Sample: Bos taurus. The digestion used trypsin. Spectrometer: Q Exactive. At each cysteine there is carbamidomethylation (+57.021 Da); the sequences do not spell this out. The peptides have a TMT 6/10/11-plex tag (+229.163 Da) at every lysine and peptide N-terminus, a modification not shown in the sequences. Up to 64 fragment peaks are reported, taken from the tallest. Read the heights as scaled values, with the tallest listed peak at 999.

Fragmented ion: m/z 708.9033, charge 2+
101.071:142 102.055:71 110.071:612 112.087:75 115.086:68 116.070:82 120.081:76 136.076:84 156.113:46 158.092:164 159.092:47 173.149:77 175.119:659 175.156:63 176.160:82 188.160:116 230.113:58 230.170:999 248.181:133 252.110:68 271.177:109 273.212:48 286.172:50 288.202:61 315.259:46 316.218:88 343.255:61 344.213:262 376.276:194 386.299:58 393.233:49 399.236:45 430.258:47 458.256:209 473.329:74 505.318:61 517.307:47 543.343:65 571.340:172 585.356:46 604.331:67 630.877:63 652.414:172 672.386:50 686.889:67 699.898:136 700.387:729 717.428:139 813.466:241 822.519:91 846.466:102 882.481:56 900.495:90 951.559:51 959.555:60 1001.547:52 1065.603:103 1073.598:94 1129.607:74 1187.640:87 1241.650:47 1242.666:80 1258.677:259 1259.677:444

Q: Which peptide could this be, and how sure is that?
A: NNLELSTQLR 0.99

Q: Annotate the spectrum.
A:
y1: 175.12
y2: 288.20
y4: 517.31
y5: 604.33
y6: 717.43
y7: 846.47
y8: 959.56
y9: 1073.60
b1: 344.21
b2: 458.26
b3: 571.34
b4: 700.39
b5: 813.47
b6: 900.50
b7: 1001.55
b8: 1129.61
y1-NH3: 158.09
y2-NH3: 271.18
y3-NH3: 399.24
b6-H2O: 882.48
a1: 316.22
a2: 430.26
a3: 543.34
a4: 672.39
precursor-H2O++: 699.90
internal-TQ: 230.11
Q immonium: 101.07
E immonium: 102.06
R-NH3 immonium: 112.09
intact tag: 230.17

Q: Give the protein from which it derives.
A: Vitamin K-dependent protein S (PROS1, P07224), residues 581 to 590.

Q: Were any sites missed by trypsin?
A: It has none.